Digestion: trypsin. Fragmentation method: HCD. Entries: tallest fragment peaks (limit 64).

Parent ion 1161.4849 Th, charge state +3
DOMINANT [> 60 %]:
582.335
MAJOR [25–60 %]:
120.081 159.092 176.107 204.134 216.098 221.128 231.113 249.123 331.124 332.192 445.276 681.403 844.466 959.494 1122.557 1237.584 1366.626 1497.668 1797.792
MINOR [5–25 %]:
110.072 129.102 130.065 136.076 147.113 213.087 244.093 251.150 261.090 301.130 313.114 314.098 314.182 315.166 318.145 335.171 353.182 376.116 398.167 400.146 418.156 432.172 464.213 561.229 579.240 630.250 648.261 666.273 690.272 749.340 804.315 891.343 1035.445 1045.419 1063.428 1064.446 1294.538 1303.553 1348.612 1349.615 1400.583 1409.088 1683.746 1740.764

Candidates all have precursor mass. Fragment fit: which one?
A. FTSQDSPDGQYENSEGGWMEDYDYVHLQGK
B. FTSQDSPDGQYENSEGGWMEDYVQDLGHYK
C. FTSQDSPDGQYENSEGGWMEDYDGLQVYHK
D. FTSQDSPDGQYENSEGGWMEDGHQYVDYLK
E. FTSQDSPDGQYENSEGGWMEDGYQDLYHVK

A, which is FTSQDSPDGQYENSEGGWMEDYDYVHLQGK.

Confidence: very high, 99%
Peaks accounted for:
imm H	110.072
imm F	120.081
y1-H2O	129.102
imm Y	136.076
y1	147.113
imm W	159.092
y2	204.134
internal-PD	213.087
internal-SQ	216.098
a2	221.128
b2-H2O	231.113
internal-QD	244.093
b2	249.123
internal-HL	251.150
internal-ME	261.090
internal-GGW	301.130
internal-SQD-H2O	313.114
y3-H2O	314.182
y3-NH3	315.166
b3-H2O	318.145
internal-SQD	331.124
y3	332.192
internal-MED	376.116
internal-PDGQ	398.167
internal-SQDS	418.156
internal-TSQD	432.172
y4	445.276
b4	464.213
b5-H2O	561.229
b5	579.240
y5	582.335
b6-H2O	648.261
b6	666.273
y6	681.403
internal-PDGQYE	690.272
y12++	749.340
y7	844.466
y8	959.494
b10-H2O	1045.419
b10	1063.428
y9	1122.557
y10	1237.584
y22-NH3++	1294.538
y11-H2O	1348.612
y11-H2O iso1	1349.615
y11	1366.626
y24-NH3++	1400.583
y24++	1409.088
y12	1497.668
y13	1683.746
y14	1740.764
y15	1797.792